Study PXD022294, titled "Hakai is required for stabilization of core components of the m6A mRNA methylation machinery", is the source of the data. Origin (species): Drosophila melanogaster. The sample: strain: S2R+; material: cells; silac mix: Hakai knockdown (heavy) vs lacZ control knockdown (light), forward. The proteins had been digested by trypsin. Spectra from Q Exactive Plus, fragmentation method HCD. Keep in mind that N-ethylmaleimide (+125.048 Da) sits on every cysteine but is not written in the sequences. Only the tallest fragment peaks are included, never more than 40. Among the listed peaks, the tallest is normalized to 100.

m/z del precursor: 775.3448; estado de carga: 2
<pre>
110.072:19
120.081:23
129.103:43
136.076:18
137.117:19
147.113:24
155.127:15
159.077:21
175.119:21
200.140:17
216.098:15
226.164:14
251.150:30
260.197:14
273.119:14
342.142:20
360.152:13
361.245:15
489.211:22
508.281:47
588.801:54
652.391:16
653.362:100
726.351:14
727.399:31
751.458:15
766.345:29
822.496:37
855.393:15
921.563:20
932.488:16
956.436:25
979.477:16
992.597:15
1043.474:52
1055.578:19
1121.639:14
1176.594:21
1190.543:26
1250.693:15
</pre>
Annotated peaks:
y1 147.113
y2 260.197
y3 361.245
y4 508.281
y5 726.351
y6 855.393
y7 956.436
y8 1043.474
y9 1190.543
b2 159.077
b3 216.098
b4 273.119
b5 360.152
y1-H2O 129.103
y8-CH4SO 979.477
b5-H2O 342.142
b6-H2O 489.211
parent-H2O++ 766.345
immonium F 120.081
Peptide call: TGGGSFSTEW[+31.9898]M[+15.9949]TLK - 90%
Modifications: dioxidation on W10 and oxidation on M11 | Elemental formula: C66H100N16O25S | Theoretical neutral mass: 1548.6766 Da | Bond coverage: 12 of 13 | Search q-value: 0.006 | Protein's organism: Drosophila melanogaster | Residues the ladder does not order: T1-G2